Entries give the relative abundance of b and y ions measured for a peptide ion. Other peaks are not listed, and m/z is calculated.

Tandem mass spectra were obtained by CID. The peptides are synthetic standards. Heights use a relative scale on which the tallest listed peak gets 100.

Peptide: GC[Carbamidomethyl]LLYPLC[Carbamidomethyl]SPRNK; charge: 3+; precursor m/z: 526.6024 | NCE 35
```
pico 209.132 intens. 1 (y3++)
pico 218.059 intens. 24 (b2)
pico 261.156 intens. 5 (y2)
pico 301.174 intens. 1 (y5++)
pico 331.143 intens. 25 (b3)
pico 381.190 intens. 1 (y6++)
pico 417.257 intens. 1 (y3)
pico 444.228 intens. 16 (b4)
pico 486.258 intens. 26 (y8++)
pico 514.310 intens. 1 (y4)
pico 567.790 intens. 62 (y9++)
pico 601.342 intens. 1 (y5)
pico 607.291 intens. 6 (b5)
pico 624.332 intens. 83 (y10++)
pico 659.326 intens. 55 (b11++)
pico 680.874 intens. 100 (y11++)
pico 704.344 intens. 1 (b6)
pico 716.347 intens. 1 (b12++)
pico 761.372 intens. 1 (y6)
pico 817.428 intens. 1 (b7)
pico 874.456 intens. 1 (y7)
pico 971.509 intens. 1 (y8)
pico 977.458 intens. 1 (b8)
pico 1134.572 intens. 1 (y9)
```

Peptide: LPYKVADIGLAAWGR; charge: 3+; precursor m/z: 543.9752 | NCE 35
```
pico 175.119 intens. 1 (y1)
pico 209.614 intens. 1 (y3++)
pico 211.144 intens. 2 (b2)
pico 232.140 intens. 9 (y2)
pico 245.132 intens. 2 (y4++)
pico 280.651 intens. 7 (y5++)
pico 301.189 intens. 1 (b5++)
pico 336.708 intens. 1 (b6++)
pico 374.207 intens. 4 (b3)
pico 394.221 intens. 3 (b7++)
pico 418.220 intens. 61 (y3)
pico 422.245 intens. 3 (y8++)
pico 479.274 intens. 9 (b9++)
pico 479.759 intens. 14 (y9++)
pico 489.257 intens. 100 (y4)
pico 502.302 intens. 4 (b4)
pico 515.277 intens. 5 (y10++)
pico 535.816 intens. 2 (b10++)
pico 560.294 intens. 98 (y5)
pico 571.334 intens. 31 (b11++)
pico 601.371 intens. 3 (b5)
pico 606.853 intens. 28 (b12++)
pico 628.859 intens. 1 (y12++)
pico 672.408 intens. 5 (b6)
pico 673.378 intens. 12 (y6)
pico 699.893 intens. 11 (b13++)
pico 710.391 intens. 16 (y13++)
pico 728.403 intens. 2 (b14++)
pico 730.399 intens. 19 (y7)
pico 758.917 intens. 16 (y14++)
pico 787.435 intens. 10 (b7)
pico 843.484 intens. 2 (y8)
pico 900.519 intens. 11 (b8)
pico 957.540 intens. 22 (b9)
pico 958.510 intens. 12 (y9)
pico 1029.548 intens. 5 (y10)
pico 1070.625 intens. 6 (b10)
pico 1128.616 intens. 1 (y11)
pico 1141.662 intens. 1 (b11)
pico 1212.699 intens. 1 (b12)
pico 1256.711 intens. 1 (y12)
```

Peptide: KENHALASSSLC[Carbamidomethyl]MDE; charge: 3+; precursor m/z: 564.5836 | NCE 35
```
pico 255.127 intens. 1 (b4++)
pico 258.145 intens. 4 (b2)
pico 263.087 intens. 13 (y2)
pico 347.188 intens. 1 (b6++)
pico 372.188 intens. 1 (b3)
pico 382.706 intens. 5 (b7++)
pico 394.128 intens. 7 (y3)
pico 426.222 intens. 10 (b8++)
pico 469.738 intens. 5 (b9++)
pico 509.247 intens. 23 (b4)
pico 513.254 intens. 4 (b10++)
pico 554.159 intens. 9 (y4)
pico 569.796 intens. 5 (b11++)
pico 580.284 intens. 1 (b5)
pico 649.812 intens. 45 (b12++)
pico 660.782 intens. 3 (y12++)
pico 667.243 intens. 19 (y5)
pico 715.332 intens. 79 (b13++)
pico 754.275 intens. 2 (y6)
pico 764.405 intens. 9 (b7)
pico 772.845 intens. 100 (b14++)
pico 782.324 intens. 5 (y14++)
pico 841.307 intens. 3 (y7)
pico 851.437 intens. 10 (b8)
pico 928.339 intens. 2 (y8)
pico 938.469 intens. 1 (b9)
pico 999.376 intens. 6 (y9)
pico 1025.501 intens. 1 (b10)
pico 1112.460 intens. 1 (y10)
pico 1434.599 intens. 1 (y13)
```

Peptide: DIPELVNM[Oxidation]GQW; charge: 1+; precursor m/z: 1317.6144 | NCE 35
```
pico 455.214 intens. 1 (b4)
pico 537.213 intens. 1 (y4)
pico 568.298 intens. 2 (b5)
pico 651.255 intens. 25 (y5)
pico 667.366 intens. 4 (b6)
pico 750.324 intens. 5 (y6)
pico 781.409 intens. 2 (b7)
pico 863.408 intens. 7 (y7)
pico 928.444 intens. 11 (b8)
pico 985.466 intens. 6 (b9)
pico 992.451 intens. 1 (y8)
pico 1089.503 intens. 100 (y9)
pico 1113.525 intens. 31 (b10)
pico 1202.587 intens. 2 (y10)
```